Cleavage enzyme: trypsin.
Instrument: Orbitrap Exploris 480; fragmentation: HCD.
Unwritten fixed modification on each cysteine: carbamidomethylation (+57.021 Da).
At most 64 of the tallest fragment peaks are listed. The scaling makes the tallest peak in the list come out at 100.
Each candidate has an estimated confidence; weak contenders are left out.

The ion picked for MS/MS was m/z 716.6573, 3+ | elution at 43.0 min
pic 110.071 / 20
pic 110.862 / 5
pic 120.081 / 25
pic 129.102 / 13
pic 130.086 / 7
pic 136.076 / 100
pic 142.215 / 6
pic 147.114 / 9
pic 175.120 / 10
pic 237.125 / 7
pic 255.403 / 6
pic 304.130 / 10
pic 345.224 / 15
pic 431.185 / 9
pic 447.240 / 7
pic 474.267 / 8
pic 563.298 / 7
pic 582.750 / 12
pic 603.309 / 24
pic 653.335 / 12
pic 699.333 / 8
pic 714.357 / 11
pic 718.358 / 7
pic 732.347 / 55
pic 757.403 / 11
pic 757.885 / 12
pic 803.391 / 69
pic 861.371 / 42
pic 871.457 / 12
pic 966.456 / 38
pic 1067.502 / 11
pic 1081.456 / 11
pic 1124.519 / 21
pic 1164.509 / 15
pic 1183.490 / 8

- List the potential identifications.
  {"TTHSSAFEYGTYAEEEGLR": 0.99}

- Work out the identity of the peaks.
  H immonium (110.071), F immonium (120.081), Y immonium (136.076), y(1) (175.120), y(3) (345.224), b(8)^2+ (431.185), y(4) (474.267), b(11)-H2O^2+ (582.750), y(5) (603.309), y(6) (732.347), y(7) (803.391), b(8) (861.371), y(8) (966.456), y(9) (1067.502), b(10) (1081.456), y(10) (1124.519), b(11)-H2O (1164.509)

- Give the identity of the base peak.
  Identity of m/z 136.076: Y immonium - the immonium ion of tyrosine.

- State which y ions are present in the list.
  y1, y3, y4, y5, y6, y7, y8, y9 and y10.